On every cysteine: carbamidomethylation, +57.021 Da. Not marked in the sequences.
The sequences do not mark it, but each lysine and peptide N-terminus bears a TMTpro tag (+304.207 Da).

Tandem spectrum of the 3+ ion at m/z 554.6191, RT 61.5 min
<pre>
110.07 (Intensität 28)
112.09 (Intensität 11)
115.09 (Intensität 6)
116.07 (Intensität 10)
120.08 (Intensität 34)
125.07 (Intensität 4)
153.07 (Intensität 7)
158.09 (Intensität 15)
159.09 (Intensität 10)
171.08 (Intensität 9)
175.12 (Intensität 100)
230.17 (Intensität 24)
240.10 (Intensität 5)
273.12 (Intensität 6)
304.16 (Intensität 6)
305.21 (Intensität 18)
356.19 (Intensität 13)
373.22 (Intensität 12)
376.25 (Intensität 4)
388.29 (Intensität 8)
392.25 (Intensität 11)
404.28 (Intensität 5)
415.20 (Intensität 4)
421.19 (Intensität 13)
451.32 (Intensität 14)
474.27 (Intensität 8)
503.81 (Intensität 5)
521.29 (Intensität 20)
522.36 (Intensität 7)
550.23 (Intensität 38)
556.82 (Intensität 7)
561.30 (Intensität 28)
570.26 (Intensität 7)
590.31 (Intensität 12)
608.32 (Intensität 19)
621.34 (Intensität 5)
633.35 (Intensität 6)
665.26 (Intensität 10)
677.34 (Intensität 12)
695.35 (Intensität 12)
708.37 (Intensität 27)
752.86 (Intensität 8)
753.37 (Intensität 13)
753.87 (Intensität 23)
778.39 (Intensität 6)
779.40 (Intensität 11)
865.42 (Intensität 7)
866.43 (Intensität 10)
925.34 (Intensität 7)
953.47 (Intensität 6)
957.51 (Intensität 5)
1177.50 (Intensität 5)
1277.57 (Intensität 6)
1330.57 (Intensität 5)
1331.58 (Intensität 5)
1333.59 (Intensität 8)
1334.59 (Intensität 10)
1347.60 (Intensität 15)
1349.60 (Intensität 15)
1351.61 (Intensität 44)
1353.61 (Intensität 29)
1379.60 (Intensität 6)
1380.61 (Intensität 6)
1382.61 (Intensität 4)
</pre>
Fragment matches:
  175.12 y1 +R
  373.22 y3 +PT
  474.27 y4 +T
  561.30 y5 +S
  708.37 y6 +F
  779.40 y7 +A
  866.43 y8 +S
  392.25 b1 +S
  521.29 b2 +E
  608.32 b3 +S
  695.35 b4 +S
  158.09 y1-NH3
  356.19 y3-NH3
  590.31 b3-H2O
  677.34 b4-H2O
  778.39 b5-H2O
  865.42 b6-H2O
  112.09 imm R-NH3
  120.08 imm F
  305.21 cleaved tag
Proposed peptide: SESSTSAFSTPTR
Probability correct: 0.90
Formula: C63[13C]7H113N17[15N]2O27; Error: +7.6 ppm; Explained intensity: 45%; Backbone bonds with an ion: 11 of 12; Taxon: Homo sapiens; Measured neutral mass: 1660.835 Da; Residues whose order the peaks leave open: P11-T12

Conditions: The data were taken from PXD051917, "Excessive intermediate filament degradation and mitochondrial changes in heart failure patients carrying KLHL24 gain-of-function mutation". The specimen is from Homo sapiens. Cardiomyocytes were lysed in SDS, reduced, alkylated, digested with trypsin, labelled with TMTpro, pooled and split into 20 high-pH fractions. FFPE heart tissue was digested label-free. Both were run on nanoLC C18 with Orbitrap Exploris 480 DDA. Peptides were produced with trypsin as the protease. MS/MS on Orbitrap Exploris 480, fragmentation by HCD.